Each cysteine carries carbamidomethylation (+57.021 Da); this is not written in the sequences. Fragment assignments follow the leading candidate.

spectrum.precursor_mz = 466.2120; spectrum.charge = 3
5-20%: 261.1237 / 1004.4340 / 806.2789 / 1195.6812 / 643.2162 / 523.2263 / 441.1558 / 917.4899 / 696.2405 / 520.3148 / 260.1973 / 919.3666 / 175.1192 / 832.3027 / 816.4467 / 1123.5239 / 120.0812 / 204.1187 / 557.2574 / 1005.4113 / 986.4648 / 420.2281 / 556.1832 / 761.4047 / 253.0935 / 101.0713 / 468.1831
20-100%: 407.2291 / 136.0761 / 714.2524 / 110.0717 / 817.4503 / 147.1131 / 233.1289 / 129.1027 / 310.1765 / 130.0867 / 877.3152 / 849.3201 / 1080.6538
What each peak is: 110.0717 = H immonium | 129.1027 = y1-H2O | 130.0867 = y1-NH3 | 136.0761 = Y immonium | 147.1131 = y1 | 204.1187 = y3^2 | 233.1289 = internal PY-CO | 253.0935 = internal DH | 261.1237 = internal PY | 310.1765 = y2 | 407.2291 = y3 | 441.1558 = internal DHGM | 468.1831 = b5 | 520.3148 = y4 | 523.2263 = internal MDYL | 696.2405 = b7-H2O | 714.2524 = b7 | 849.3201 = a8 | 877.3152 = b8 | 986.4648 = y8 | 1123.5239 = y9
Proposed peptide: ASDHGMDYLPYK
Estimated confidence: 0.99
PTMs: none; Explained intensity: 74%; Backbone bonds with an ion: 8 of 11; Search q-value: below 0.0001; From protein: Uronate isomerase (uxaC, A0A0B7H3E9); Location: 234-245

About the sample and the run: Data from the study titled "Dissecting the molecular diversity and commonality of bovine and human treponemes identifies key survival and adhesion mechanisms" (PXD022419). Sample details: organism: Treponema phagedenis; material: cell pellet. Protease used: trypsin. The measurements were made on Q Exactive.